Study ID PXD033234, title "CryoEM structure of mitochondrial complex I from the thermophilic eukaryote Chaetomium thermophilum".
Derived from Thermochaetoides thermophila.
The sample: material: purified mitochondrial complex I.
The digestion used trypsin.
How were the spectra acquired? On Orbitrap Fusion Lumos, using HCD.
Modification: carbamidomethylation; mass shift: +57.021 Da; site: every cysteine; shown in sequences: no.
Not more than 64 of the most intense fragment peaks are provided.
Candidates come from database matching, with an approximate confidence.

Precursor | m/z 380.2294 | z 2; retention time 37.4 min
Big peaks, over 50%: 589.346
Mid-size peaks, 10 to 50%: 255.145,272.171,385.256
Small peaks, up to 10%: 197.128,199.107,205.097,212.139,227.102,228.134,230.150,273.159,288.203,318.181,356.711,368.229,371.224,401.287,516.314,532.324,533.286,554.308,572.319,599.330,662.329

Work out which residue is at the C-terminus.
It is arginine (R).

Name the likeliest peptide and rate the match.
  GIGFLPR	98%

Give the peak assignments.
y2 272.171 | y3 385.256 | y4 532.324 | y5 589.346 | b3 228.134 | y2-NH3 255.145 | y3-NH3 368.229 | y5-NH3 572.319 | p-H2O²⁺ 371.224 | int. GF 205.097 | int. IGF 318.181

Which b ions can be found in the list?
b3.

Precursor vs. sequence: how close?
We calculate m/z 380.2292, so the error is +0.4 ppm.

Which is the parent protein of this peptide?
Coronin (CTHT_0070970, G0SFI7, Chaetomium thermophilum), residues 319 to 325 (not unique: other genes encoding it, 1).

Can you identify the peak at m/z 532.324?
Ion y4 is the peak at m/z 532.324: the last 4 residues (FLPR), charge 1+.